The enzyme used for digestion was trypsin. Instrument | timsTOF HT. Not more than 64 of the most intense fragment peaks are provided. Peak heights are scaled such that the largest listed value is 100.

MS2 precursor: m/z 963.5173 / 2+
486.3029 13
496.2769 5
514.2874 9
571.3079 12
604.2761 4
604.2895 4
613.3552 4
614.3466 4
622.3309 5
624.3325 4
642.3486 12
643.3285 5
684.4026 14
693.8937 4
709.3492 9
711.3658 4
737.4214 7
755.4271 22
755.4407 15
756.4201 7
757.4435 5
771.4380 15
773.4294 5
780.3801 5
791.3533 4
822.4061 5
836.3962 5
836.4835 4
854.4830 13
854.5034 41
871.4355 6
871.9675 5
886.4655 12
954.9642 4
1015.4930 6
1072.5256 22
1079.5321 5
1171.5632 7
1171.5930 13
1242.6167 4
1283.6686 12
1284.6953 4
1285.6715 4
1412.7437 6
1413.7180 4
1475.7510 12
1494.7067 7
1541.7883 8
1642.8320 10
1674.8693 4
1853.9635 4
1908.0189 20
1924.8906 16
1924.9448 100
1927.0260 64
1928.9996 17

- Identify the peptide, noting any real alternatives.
  ALVTEGALVGEDSPTPLTR (99%)

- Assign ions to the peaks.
  486.30: y4; 496.28: b5-H2O; 514.29: b5; 571.31: b6; 614.35: a7; 624.33: b7-H2O; 642.35: b7; 684.40: y6; 737.42: b8-H2O; 755.43: b8; 771.44: y7; 836.48: b9-H2O; 854.50: b9; 871.44: y17 2+; 886.47: y8; 1015.49: y9; 1072.53: y10; 1171.59: y11; 1242.62: b13; 1284.70: y12; 1412.74: y14; 1541.79: y15; 1642.83: y16

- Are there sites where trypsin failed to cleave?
  Missed sites: 0.

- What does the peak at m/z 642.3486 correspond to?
  That's b7 at m/z 642.3486, in other words the first 7 residues (ALVTEGA), charge 1+.

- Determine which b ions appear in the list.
  b5, b6, b7, b8, b9 and b13.